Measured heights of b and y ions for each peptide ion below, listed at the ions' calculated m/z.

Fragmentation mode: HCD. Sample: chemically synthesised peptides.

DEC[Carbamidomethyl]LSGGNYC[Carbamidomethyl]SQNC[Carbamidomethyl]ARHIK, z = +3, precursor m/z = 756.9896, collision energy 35
147.113 13 y1
245.077 42 b2
260.197 8 y2
397.256 12 y3
405.107 56 b3
518.192 2 b4
553.357 8 y4
557.283 3 y9++
624.394 5 y5
637.298 8 y10++
718.830 13 y11++
775.851 7 y12++
784.425 8 y6
804.362 17 y13++
832.873 44 y14++
876.389 100 y15++
898.468 11 y7
932.931 22 y16++
1012.946 8 y17++
1026.526 5 y8
1113.558 14 y9
1273.589 11 y10

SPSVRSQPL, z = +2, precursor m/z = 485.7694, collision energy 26
132.102 1 y1
185.092 20 b2
229.155 93 y2
272.124 3 b3
357.213 1 y3
371.193 1 b4
371.696 15 b7++
393.727 2 y7++
420.222 13 b8++
442.253 39 y8++
444.245 1 y4
527.294 4 b5
600.346 9 y5
614.326 3 b6
699.415 8 y6
742.384 100 b7
786.447 48 y7
883.500 3 y8

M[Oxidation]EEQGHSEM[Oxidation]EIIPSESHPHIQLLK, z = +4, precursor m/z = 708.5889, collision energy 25
147.113 1 y1
277.085 6 b2
406.128 1 b3
424.771 2 y7++
462.589 6 y12+++
472.674 2 b8++
500.284 2 y13+++
536.817 4 y9++
546.192 2 b9++
610.713 27 b10++
667.255 17 b11++
693.380 100 y12++
723.797 9 b12++
749.922 28 y13++
766.723 2 y20+++
772.324 2 b13++
806.464 6 y14++
809.409 4 y21+++
848.535 8 y7
870.986 5 y15++
1220.419 2 b10
1333.504 2 b11

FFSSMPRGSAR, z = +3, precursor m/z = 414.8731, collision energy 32
175.119 10 y1
246.156 1 y2
295.144 2 b2
322.185 6 y6++
387.706 3 y7++
390.210 4 y4
431.222 10 y8++
474.738 100 y9++
548.272 52 y10++
643.363 1 y6

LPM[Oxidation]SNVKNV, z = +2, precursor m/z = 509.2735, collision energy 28
118.086 2 y1
211.144 5 b2
232.129 17 y2
358.180 1 b3
360.224 6 y3
393.713 1 b7++
404.205 3 y7++
445.212 1 b4
450.734 9 b8++
452.731 100 y8++
459.293 1 y4
559.254 4 b5
573.336 1 y5
658.323 13 b6
660.367 6 y6
786.418 12 b7
807.403 9 y7
900.461 1 b8
904.456 6 y8

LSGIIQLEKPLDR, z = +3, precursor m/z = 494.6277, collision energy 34
175.119 41 y1
201.123 32 b2
250.645 2 y4++
258.145 63 b3
290.146 4 y2
314.692 4 y5++
371.229 18 b4
379.214 1 y6++
403.230 3 y3
435.756 11 y7++
499.785 33 y8++
500.283 100 y4
556.327 74 y9++
612.372 7 b6
612.869 8 y10++
628.378 47 y5
641.380 57 y11++
654.382 2 b12++
684.896 84 y12++
757.420 62 y6
870.504 70 y7
998.563 54 y8
1111.647 15 y9